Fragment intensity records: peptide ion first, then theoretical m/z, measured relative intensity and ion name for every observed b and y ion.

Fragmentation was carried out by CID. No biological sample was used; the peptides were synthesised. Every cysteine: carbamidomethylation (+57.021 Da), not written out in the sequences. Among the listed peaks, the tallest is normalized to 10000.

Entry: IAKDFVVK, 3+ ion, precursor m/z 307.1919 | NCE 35
147.113 | 200 = y1
157.115 | 200 = b3²⁺
185.128 | 200 = b2
246.181 | 700 = y2
288.163 | 100 = b5²⁺
337.697 | 200 = b6²⁺
345.250 | 200 = y3
368.224 | 900 = y6²⁺
403.742 | 10000 = y7²⁺
428.250 | 100 = b4

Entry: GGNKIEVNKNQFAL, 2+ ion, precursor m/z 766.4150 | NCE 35
229.093 | 200 = b3
350.207 | 400 = y3
357.188 | 2200 = b4
406.717 | 200 = b8²⁺
417.727 | 200 = y7²⁺
467.261 | 200 = y8²⁺
470.272 | 7998 = b5
470.764 | 1600 = b9²⁺
478.266 | 600 = y4
527.786 | 700 = b10²⁺
588.325 | 200 = y10²⁺
591.815 | 2400 = b11²⁺
592.309 | 2100 = y5
599.315 | 7500 = b6
652.372 | 1899 = y11²⁺
665.349 | 4900 = b12²⁺
698.383 | 10000 = b7
700.868 | 8599 = b13²⁺
709.394 | 2800 = y12²⁺
720.404 | 3301 = y6
812.426 | 3201 = b8
834.447 | 6802 = y7
933.515 | 5098 = y8
940.521 | 3601 = b9
1054.564 | 800 = b10
1062.558 | 9302 = y9
1175.642 | 5298 = y10
1182.623 | 2300 = b11
1303.737 | 100 = y11
1329.691 | 200 = b12

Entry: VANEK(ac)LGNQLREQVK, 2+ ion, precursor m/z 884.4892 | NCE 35
285.156 | 400 = b3
374.240 | 400 = y3
377.708 | 100 = b7²⁺
414.198 | 3101 = b4
503.282 | 1400 = y4
536.299 | 300 = y9²⁺
555.301 | 200 = b10²⁺
584.304 | 2100 = b5
592.841 | 200 = y10²⁺
633.352 | 800 = b11²⁺
659.383 | 3899 = y5
677.894 | 4199 = y11²⁺
697.388 | 2500 = b6
697.873 | 2900 = b12²⁺
742.415 | 2200 = y12²⁺
754.409 | 1400 = b7
761.902 | 4600 = b13²⁺
772.468 | 2700 = y6
799.436 | 3401 = y13²⁺
811.436 | 3201 = b14²⁺
834.955 | 2700 = y14²⁺
868.452 | 1300 = b8
900.526 | 1500 = y7
996.511 | 1100 = b9
1014.569 | 1600 = y8
1071.591 | 10000 = y9
1109.595 | 1500 = b10
1184.675 | 5601 = y10
1265.696 | 2500 = b11
1354.780 | 1200 = y11
1394.739 | 2300 = b12
1483.823 | 300 = y12
1522.797 | 2100 = b13
1621.866 | 1700 = b14

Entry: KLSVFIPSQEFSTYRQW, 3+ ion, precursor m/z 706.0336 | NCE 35
205.097 | 286 = y1
333.156 | 714 = y2
420.704 | 143 = y6²⁺
428.287 | 286 = b4
489.257 | 2571 = y3
494.238 | 714 = y7²⁺
500.795 | 286 = b9²⁺
558.759 | 286 = y8²⁺
565.316 | 1714 = b10²⁺
575.355 | 857 = b5
622.788 | 286 = y9²⁺
638.850 | 3999 = b11²⁺
652.320 | 3428 = y4
682.366 | 1714 = b12²⁺
688.439 | 10000 = b6
714.831 | 3428 = y11²⁺
732.890 | 1285 = b13²⁺
753.368 | 2142 = y5
771.373 | 714 = y12²⁺
814.422 | 1857 = b14²⁺
840.400 | 3286 = y6
844.907 | 428 = y13²⁺
872.524 | 428 = b8
892.473 | 9712 = b15²⁺
894.441 | 1000 = y14²⁺
956.502 | 9429 = b16²⁺
987.468 | 1000 = y7
994.499 | 143 = y16²⁺
1000.583 | 428 = b9
1116.511 | 286 = y8
1129.625 | 857 = b10
1276.694 | 286 = b11

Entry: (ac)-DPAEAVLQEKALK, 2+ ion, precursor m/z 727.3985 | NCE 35
255.098 | 200 = b2
260.197 | 200 = y2
326.135 | 200 = b3
331.234 | 300 = y3
455.177 | 600 = b4
459.329 | 300 = y4
500.314 | 100 = y9²⁺
526.214 | 1300 = b5
564.835 | 300 = y10²⁺
588.372 | 300 = y5
625.283 | 700 = b6
648.880 | 10000 = y12²⁺
716.430 | 500 = y6
738.367 | 200 = b7
829.514 | 1500 = y7
928.583 | 900 = y8
995.468 | 200 = b9
999.620 | 1000 = y9
1128.662 | 300 = y10
1194.600 | 400 = b11
1307.684 | 500 = b12